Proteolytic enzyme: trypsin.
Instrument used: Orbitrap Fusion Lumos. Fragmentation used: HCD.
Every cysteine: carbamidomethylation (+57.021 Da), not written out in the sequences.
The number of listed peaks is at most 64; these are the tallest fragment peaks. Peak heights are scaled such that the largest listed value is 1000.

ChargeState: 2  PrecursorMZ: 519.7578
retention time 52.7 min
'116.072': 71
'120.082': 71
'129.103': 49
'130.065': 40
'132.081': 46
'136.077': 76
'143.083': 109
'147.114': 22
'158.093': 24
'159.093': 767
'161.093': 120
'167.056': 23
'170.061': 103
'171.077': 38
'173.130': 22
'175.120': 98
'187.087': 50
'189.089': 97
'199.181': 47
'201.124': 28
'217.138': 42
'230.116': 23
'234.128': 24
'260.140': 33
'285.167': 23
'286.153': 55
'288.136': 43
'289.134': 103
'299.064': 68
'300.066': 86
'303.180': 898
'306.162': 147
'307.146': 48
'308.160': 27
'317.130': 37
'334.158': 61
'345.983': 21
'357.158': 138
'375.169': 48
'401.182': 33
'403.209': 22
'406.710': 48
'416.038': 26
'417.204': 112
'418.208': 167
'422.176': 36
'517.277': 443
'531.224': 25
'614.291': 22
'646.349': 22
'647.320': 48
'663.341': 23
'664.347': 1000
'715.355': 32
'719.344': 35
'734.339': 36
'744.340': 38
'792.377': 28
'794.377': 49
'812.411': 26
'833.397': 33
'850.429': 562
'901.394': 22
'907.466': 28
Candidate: STWFVDQR, 99%
PTMs: none
Chemical formula: C47H67N13O14
Share of listed intensity explained: 75%
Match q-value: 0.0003
Neutral mass: 1037.501 Da
Order not fixed by the main ion series: S1-T2
Peak annotations: 175.12 -> y_1 | 303.18 -> y_2 | 418.21 -> y_3 | 517.28 -> y_4 | 664.35 -> y_5 | 850.43 -> y_6 | 189.09 -> b_2 | 375.17 -> b_3 | 158.09 -> y_1-NH3 | 285.17 -> y_2-H2O | 286.15 -> y_2-NH3 | 401.18 -> y_3-NH3 | 647.32 -> y_5-NH3 | 833.40 -> y_6-NH3 | 417.20 -> y_6-NH3^2 | 171.08 -> b_2-H2O | 357.16 -> b_3-H2O | 161.09 -> a_2 | 260.14 -> TW-CO internal | 288.14 -> TW internal | 306.16 -> WF-CO internal | 334.16 -> WF internal | 120.08 -> F immonium | 159.09 -> W immonium